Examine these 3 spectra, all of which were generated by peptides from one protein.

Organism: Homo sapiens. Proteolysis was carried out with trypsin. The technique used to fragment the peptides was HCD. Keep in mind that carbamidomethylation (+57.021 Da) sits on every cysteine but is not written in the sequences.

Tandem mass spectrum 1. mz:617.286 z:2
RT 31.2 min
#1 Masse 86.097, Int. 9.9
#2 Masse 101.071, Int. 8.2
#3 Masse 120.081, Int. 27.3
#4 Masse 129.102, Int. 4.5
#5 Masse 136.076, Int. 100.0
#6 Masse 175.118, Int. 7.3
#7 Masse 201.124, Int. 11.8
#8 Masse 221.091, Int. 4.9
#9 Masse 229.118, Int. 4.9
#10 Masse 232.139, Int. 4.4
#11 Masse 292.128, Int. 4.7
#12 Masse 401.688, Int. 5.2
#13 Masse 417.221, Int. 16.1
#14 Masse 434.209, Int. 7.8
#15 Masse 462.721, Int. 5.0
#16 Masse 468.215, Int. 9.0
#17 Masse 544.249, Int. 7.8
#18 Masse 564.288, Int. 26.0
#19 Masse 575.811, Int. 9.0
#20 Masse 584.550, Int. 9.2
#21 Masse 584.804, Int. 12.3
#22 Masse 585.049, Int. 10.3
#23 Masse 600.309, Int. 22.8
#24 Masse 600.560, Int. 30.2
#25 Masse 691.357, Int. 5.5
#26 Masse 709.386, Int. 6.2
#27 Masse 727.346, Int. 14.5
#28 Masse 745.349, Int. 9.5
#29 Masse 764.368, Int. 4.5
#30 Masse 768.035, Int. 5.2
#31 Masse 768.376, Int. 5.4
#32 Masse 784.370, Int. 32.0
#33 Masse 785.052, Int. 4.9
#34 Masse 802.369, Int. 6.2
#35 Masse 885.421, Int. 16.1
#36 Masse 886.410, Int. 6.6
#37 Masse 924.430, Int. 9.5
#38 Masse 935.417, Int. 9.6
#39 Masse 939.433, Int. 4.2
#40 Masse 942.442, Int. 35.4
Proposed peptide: GAYGTGYFGQGR
Probability correct: 99%
Peak annotations: 136.08 Imm-Y; 942.44 y9; 784.37 y7; 120.08 Imm-F; 564.29 y5; 885.42 y8; 417.22 y4; 727.35 y6; 924.43 y9-H2O; 101.07 a2; 434.21 y8-H2O²⁺; 544.25 y10-H2O²⁺; 175.12 y1; 462.72 y9-H2O²⁺; 221.09 int(YG); 292.13 b3; 232.14 y2

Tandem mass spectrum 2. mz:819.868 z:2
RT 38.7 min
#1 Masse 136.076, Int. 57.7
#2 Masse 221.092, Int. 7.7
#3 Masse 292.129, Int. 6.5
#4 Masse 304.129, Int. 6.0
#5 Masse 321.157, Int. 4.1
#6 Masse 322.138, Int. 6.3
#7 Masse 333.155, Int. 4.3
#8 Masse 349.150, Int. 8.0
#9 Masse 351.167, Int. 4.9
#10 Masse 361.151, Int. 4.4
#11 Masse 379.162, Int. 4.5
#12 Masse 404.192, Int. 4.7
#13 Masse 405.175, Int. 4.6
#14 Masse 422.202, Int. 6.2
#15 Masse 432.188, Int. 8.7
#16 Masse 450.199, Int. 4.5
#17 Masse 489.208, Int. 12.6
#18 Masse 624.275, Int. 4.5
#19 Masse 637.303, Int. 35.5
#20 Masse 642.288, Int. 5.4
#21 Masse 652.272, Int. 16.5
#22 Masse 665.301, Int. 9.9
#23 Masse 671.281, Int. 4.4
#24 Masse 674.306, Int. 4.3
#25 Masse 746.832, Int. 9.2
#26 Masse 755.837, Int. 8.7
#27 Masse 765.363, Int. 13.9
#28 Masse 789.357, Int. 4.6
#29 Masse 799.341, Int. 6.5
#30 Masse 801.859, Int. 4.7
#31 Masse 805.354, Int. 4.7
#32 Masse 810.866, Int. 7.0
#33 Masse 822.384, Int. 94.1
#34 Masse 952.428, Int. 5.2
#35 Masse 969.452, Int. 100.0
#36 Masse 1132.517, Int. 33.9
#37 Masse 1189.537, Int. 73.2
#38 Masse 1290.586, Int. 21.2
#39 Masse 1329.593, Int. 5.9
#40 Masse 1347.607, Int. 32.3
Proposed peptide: GAYGTGYFGQGR[Methyl]GGGGY
Probability correct: 99%
Peak annotations: 969.45 y10; 822.38 y9; 1189.54 y12; 136.08 Imm-Y; 637.30 y7; 1132.52 y11; 1347.61 y14; 1290.59 y13; 652.27 b7-H2O; 765.36 y8; 489.21 b6-H2O; 665.30 y14-H2O²⁺; 746.83 y15-H2O²⁺; 432.19 b5-H2O; 755.84 y15²⁺; 349.15 b4; 221.09 y2-H2O; 810.87 precursor-H2O²⁺; 292.13 b3; 799.34 b8-H2O; 322.14 int(YGT); 422.20 a5; 304.13 int(YGT-H2O); 1329.59 y14-H2O; 952.43 y10-NH3; 805.35 y9-NH3; 379.16 int(YGTG); 450.20 b5; 674.31 y14²⁺; 333.16 int(FGQ); 321.16 a4

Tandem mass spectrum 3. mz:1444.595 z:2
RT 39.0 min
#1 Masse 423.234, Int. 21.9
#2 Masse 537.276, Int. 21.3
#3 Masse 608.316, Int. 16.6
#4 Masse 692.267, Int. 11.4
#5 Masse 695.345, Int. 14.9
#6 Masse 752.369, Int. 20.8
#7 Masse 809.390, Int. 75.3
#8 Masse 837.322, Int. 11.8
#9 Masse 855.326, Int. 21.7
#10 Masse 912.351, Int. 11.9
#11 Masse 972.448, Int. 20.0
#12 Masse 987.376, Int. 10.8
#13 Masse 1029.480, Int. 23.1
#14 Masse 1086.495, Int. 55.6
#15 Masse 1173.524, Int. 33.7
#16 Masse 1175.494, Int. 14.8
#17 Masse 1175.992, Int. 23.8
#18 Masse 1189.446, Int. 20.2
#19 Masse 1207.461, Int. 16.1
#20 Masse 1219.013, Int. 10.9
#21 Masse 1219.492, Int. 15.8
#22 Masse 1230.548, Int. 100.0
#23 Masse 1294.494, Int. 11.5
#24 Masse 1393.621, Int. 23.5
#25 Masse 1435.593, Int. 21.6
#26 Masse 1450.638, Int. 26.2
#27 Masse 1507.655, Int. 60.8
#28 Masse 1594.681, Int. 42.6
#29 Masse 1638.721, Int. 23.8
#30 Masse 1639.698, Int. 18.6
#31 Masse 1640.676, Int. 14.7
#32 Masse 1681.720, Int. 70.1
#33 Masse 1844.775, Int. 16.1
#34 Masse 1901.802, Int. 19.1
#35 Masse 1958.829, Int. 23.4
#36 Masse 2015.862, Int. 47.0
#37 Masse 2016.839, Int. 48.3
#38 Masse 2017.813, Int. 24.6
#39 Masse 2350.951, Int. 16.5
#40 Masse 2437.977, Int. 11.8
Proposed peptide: GGSSYSGGGYGGGYSSGGYGSGGYGGSANSFR[Methyl]
Probability correct: 99%
Peak annotations: 1230.55 y13; 809.39 y8; 1681.72 y18; 1507.66 y16; 1086.50 y11; 2015.86 y22; 1594.68 y17; 1173.52 y12; 1450.64 y15; 1175.99 y26²⁺+i; 1393.62 y14; 1958.83 y21; 1029.48 y10; 423.23 y3; 855.33 b10-H2O; 1435.59 precursor-H2O²⁺; 537.28 y4; 752.37 y7; 1189.45 b14-H2O; 972.45 y9; 1901.80 y20; 608.32 y5; 1207.46 b14; 1844.78 y19; 695.35 y6; 1175.49 y26²⁺; 912.35 b11-H2O; 1294.49 b15; 692.27 b9-H2O; 1219.01 y27²⁺; 987.38 b12

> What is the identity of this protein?
ATP-dependent RNA helicase A (DHX9, Q08211).

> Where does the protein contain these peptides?
GGSSYSGGGYGGGYSSGGYGSGGYGGSANSFR (1176-1207), GAYGTGYFGQGR (1254-1265), GAYGTGYFGQGRGGGGY (1254-1270).

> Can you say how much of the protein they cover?
4% (49 of 1270 residues).